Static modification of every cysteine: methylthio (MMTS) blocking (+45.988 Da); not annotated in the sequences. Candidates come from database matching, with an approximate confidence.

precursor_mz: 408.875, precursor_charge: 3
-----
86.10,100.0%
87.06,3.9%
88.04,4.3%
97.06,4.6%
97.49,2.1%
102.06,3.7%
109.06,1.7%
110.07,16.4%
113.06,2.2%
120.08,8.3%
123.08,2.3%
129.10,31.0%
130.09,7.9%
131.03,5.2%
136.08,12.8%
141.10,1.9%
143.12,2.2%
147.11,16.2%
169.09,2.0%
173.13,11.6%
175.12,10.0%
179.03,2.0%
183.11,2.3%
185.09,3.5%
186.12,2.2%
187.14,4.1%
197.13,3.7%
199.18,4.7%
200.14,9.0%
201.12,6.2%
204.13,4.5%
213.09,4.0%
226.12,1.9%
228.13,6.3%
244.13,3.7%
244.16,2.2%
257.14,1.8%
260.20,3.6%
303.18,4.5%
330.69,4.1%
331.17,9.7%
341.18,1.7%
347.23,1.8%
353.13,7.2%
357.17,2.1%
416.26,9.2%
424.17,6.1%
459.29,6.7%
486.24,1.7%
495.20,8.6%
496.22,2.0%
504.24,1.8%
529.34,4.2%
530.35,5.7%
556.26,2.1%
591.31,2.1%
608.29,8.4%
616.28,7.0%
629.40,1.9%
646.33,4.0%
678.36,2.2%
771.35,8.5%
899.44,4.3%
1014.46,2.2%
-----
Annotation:
mz,ion
147.11,y1 +K
204.13,y2 +G
353.13,y3 +C
424.17,y4 +A
495.20,y5 +A
608.29,y6 +L
771.35,y7 +Y
899.44,y8 +K
1014.46,y9 +D
556.26,y10²⁺ +P
129.10,y1-H2O
130.09,y1-NH3
186.12,y2-H2O
185.09,internal PD-CO
213.09,internal PD
244.13,internal DK
341.18,internal PDK
504.24,internal PDKY
86.10,immonium L/I
88.04,immonium D
136.08,immonium Y
ID: IPDKYLAACGK - 99%
Share of listed intensity explained: 55%
Backbone bonds with an ion: 10 of 10
Protein match: Elongation factor G, mitochondrial (MEF1, P25039)
Position in protein: 597-607
Taxon: Saccharomyces cerevisiae
Observed mass: 1223.603 Da
Stretches of unproven order: none

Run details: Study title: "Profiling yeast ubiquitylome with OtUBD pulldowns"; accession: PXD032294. Origin (species): Saccharomyces cerevisiae. Sample details: material: whole cell lysate, affinity pulldown eluate; medium: YPD; time: mid-exponential phase. The proteins were cleaved with trypsin. MS instrument: Q Exactive.